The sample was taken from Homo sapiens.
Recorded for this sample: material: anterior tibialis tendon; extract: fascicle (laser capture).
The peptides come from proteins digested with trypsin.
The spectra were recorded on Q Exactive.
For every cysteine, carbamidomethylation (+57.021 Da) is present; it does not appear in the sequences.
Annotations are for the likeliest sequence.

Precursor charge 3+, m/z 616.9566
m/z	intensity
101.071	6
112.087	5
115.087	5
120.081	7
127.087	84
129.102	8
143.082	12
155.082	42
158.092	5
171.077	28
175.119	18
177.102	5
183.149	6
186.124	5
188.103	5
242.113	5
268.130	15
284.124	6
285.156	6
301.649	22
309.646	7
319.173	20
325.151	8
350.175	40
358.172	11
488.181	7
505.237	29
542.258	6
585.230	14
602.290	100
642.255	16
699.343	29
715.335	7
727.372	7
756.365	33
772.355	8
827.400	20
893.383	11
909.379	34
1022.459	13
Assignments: 112.087 [immonium R-NH3]; 127.087 [a2]; 143.082 [internal-P(ox)G-CO]; 155.082 [b2]; 158.092 [y1-NH3]; 171.077 [internal-P(ox)G]; 175.119 [y1]; 268.130 [b3]; 284.124 [internal-P(ox)GP(ox)]; 301.649 [y6²⁺]; 319.173 [y3]; 325.151 [b4]; 350.175 [y7²⁺]; 488.181 [internal-P(ox)GP(ox)M(ox)G]; 505.237 [y5]; 585.230 [b6]; 602.290 [y6]; 642.255 [b7]; 699.343 [y7]; 756.365 [y8]; 827.400 [y9]; 909.379 [b10]; 1022.459 [b11]
Leading candidate: GPP(ox)GP(ox)M(ox)GPP(ox)GLAGPPGESGR (confidence 40%); alternatively GP(ox)P(ox)GPM(ox)GPP(ox)GLAGPPGESGR (confidence 15%); alternatively GP(ox)P(ox)GP(ox)MGPP(ox)GLAGPPGESGR (confidence 10%); alternatively something else (confidence 35%)
The doubt is over which residue is modified.
Neutral mass: 1847.848 Da